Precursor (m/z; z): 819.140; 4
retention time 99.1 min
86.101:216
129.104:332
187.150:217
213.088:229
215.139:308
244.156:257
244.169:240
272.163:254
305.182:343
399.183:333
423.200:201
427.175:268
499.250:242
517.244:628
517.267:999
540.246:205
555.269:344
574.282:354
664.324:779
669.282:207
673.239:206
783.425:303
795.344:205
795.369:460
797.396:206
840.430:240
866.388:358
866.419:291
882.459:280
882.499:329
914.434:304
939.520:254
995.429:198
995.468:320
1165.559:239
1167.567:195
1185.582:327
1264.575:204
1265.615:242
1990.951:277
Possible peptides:
#1 TLLKPDDVMDGVASMIH[+57.0215]EVGIEAMFPDGTK (confidence 0.25)
#2 TLLKPDDVMDGVASMIHE[+57.0215]VGIEAMFPDGTK (confidence 0.05)
#3 TLLKPDDVMDGVASM[+57.0215]IHEVGIEAMFPDGTK (confidence 0.05)
The fragments leave the site open.
Neutral mass: 3272.531 Da
Marked peaks, assuming the first: 213.088 internal PD, 215.139 b_2, 305.182 y_3, 423.200 internal H[+57.0215]EV, 499.250 y_5-H2O, 517.267 y_5, 574.282 y_11-H2O++, 664.324 y_6, 783.425 b_7, 795.369 y_7, 866.419 y_8, 882.499 b_8, 995.468 y_9, 1165.559 y_11, 1167.567 b_11-H2O, 1185.582 b_11

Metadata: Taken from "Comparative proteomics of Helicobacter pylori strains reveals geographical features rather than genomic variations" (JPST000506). Conditions of this sample: organism: Helicobacter pylori. The protein sample was treated with trypsin for digestion.